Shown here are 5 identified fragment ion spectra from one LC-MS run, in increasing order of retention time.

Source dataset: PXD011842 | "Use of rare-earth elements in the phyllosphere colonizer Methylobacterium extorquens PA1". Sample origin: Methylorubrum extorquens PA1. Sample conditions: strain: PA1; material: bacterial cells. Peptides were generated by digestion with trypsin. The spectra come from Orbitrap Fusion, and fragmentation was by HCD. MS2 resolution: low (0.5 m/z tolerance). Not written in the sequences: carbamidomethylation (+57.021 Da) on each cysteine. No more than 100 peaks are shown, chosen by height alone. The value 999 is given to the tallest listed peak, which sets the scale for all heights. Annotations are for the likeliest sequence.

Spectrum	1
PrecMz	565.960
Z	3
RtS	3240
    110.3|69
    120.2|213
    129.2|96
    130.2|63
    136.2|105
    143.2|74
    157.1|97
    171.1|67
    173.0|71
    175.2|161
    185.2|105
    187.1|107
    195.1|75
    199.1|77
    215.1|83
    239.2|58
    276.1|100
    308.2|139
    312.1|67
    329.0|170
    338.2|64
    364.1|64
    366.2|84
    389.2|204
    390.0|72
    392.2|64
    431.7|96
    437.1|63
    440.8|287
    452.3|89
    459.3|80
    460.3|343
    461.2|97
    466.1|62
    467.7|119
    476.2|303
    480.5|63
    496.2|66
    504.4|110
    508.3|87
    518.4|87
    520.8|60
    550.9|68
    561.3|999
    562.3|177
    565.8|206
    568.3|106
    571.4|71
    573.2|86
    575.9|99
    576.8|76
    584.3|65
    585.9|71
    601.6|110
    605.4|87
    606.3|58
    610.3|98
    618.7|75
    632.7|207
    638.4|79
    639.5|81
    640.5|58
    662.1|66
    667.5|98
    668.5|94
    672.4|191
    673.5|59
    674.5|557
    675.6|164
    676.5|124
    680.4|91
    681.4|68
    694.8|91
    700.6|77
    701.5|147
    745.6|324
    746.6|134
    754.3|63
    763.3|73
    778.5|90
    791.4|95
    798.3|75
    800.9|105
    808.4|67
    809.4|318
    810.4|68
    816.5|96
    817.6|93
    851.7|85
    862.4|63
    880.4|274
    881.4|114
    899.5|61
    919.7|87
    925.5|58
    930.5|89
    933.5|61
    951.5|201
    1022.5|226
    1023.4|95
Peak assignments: 175.2 y1, 276.1 y2, 389.2 y3, 460.3 y4, 561.3 y5, 674.5 y6, 745.6 y7, 816.5 y8, 366.2 b3, 508.3 b5, 680.4 b7, 809.4 b8, 880.4 b9, 440.8 b9 2+, 951.5 b10, 476.2 b10 2+, 1022.5 b11, 568.3 b12 2+, 157.1 y1-H2O, 791.4 b8-H2O, 862.4 b9-H2O, 431.7 b9-H2O 2+, 338.2 a3, 110.3 immonium H, 390.0 y3 isotope, 461.2 y4 isotope, 562.3 y5 isotope, 675.6 y6 isotope, 746.6 y7 isotope, 810.4 b8 isotope, 881.4 b9 isotope, 1023.4 b11 isotope
Top hit: EVHAADGEAAAITALTR (firm, 99%)

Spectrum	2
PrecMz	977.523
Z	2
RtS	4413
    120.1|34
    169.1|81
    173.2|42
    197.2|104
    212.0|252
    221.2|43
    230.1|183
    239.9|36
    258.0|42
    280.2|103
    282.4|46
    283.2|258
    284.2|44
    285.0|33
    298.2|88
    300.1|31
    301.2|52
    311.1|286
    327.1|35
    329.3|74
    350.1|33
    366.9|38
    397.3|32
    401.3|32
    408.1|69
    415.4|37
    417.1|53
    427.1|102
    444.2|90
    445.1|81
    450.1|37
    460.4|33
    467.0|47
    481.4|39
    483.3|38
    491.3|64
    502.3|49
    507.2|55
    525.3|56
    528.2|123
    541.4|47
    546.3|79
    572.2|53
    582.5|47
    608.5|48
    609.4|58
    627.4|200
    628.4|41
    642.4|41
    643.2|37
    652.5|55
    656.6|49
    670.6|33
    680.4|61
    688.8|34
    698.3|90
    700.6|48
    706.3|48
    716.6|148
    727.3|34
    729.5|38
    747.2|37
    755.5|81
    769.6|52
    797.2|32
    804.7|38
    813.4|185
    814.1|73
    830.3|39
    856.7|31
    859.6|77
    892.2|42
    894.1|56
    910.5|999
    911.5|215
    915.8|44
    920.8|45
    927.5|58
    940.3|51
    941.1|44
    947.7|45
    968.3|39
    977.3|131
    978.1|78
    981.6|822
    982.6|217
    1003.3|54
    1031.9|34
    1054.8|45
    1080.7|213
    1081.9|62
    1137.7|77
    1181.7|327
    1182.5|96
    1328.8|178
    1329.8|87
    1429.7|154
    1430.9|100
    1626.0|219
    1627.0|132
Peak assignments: 444.2 y4, 572.2 y5, 700.6 y7, 813.4 y8, 910.5 y9, 981.6 y10, 491.3 y10 2+, 1080.7 y11, 1181.7 y12, 1328.8 y13, 1429.7 y14, 1626.0 y16, 230.1 b3, 329.3 b4, 525.3 b6, 427.1 y4-NH3, 212.0 b3-H2O, 311.1 b4-H2O, 608.5 b7-H2O, 755.5 b8-H2O, 301.2 a4, 120.1 immonium F, 911.5 y9 isotope, 982.6 y10 isotope, 1081.9 y11 isotope, 1182.5 y12 isotope, 1329.8 y13 isotope, 1430.9 y14 isotope, 1627.0 y16 isotope
Top hit: AGTVPVTFTVAPIGAQGPDR (firm, 99%)

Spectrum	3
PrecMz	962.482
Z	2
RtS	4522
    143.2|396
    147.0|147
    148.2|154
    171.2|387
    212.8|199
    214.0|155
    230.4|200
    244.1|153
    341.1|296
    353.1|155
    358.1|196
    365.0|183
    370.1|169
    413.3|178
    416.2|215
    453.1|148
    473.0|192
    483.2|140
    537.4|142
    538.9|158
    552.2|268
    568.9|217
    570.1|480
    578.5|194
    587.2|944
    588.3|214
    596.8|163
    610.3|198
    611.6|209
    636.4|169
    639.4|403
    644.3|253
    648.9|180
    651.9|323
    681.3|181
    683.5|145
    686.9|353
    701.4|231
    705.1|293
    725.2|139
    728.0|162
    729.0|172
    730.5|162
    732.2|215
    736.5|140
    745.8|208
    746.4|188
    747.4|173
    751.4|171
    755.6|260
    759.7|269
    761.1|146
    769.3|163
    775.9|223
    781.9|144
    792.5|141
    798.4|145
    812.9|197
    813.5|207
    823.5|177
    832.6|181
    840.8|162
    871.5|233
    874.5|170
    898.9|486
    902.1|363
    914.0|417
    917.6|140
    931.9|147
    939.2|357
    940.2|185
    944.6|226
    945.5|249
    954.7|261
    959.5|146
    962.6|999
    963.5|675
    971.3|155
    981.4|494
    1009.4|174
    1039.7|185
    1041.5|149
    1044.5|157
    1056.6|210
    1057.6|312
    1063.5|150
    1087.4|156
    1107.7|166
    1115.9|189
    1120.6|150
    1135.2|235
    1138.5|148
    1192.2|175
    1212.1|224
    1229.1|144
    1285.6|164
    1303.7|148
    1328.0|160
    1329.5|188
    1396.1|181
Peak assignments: 147.0 y1, 587.2 y5, 1056.6 y9, 578.5 y10 2+, 812.9 y14 2+, 171.2 b2, 769.3 b7, 981.4 b9, 358.1 y3-NH3, 798.4 y7-NH3, 751.4 b7-H2O, 143.2 a2, 588.3 y5 isotope
Top hit: GIEPDQEVLQEVPDDLK (firm, 98%)

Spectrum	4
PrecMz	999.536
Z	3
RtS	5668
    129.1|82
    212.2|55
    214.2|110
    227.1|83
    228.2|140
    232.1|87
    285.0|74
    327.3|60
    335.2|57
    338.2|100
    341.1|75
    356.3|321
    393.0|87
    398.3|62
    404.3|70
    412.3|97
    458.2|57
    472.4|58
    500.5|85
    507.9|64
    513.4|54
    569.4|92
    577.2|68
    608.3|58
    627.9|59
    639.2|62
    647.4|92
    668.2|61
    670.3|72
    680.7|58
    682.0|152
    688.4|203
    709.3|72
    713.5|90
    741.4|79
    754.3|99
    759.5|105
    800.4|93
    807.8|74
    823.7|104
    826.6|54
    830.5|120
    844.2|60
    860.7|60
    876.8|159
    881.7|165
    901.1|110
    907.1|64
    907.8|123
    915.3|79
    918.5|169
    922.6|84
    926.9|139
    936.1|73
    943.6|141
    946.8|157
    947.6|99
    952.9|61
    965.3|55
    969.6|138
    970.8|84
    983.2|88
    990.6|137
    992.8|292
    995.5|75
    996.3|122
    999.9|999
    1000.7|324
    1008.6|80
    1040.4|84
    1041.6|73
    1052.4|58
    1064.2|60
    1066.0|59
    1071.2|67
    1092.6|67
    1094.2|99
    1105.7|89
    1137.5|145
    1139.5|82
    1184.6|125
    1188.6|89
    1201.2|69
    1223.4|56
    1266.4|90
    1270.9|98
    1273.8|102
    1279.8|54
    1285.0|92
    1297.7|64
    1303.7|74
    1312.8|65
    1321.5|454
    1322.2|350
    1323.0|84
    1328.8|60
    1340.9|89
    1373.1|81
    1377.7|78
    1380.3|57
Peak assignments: 232.1 y2, 404.3 y4, 688.4 y6, 759.5 y7, 830.5 y8, 943.6 y9, 472.4 y9 2+, 507.9 y10 2+, 1184.6 y12, 1328.8 y14, 1321.5 y28 2+, 228.2 b2, 356.3 b3, 500.5 b10 2+, 907.1 b19 2+, 214.2 y2-H2O, 741.4 y7-H2O, 569.4 a6
Top hit: VKQPSGTLSTAEAISVVGSGLALAAHFGDGR (firm, 99%)

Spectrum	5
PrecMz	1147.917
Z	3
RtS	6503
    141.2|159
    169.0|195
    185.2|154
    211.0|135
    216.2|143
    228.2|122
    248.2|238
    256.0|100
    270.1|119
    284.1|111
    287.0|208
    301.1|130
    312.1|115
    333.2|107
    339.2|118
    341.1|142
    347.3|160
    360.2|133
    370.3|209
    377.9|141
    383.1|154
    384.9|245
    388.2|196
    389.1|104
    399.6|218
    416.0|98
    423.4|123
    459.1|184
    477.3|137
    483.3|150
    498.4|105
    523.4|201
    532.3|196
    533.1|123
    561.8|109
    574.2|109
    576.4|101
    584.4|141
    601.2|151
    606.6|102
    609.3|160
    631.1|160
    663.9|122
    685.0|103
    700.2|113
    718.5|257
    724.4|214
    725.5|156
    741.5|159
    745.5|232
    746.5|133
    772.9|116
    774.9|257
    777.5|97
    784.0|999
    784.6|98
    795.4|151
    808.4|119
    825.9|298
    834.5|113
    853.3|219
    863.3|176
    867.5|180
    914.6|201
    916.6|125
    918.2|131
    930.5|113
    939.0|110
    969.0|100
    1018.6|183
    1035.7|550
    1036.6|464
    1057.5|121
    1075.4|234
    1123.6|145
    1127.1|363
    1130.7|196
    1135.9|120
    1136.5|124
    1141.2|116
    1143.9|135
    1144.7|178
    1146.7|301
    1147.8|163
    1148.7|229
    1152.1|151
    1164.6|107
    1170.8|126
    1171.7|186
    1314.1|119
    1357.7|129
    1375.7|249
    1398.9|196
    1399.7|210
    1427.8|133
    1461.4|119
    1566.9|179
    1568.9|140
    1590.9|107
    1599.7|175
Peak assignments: 248.2 y2, 347.3 y3, 609.3 y5, 724.4 y6, 1035.7 y9, 1164.6 y10, 1398.9 y12, 1566.9 y14, 784.0 y14 2+, 185.2 b2, 284.1 b3, 341.1 b4, 718.5 b7, 1375.7 b13, 1357.7 b13-H2O
Top hit: LAVGYTLDEIANDITGGATPASFEPTIDYVVTK (good, 90%)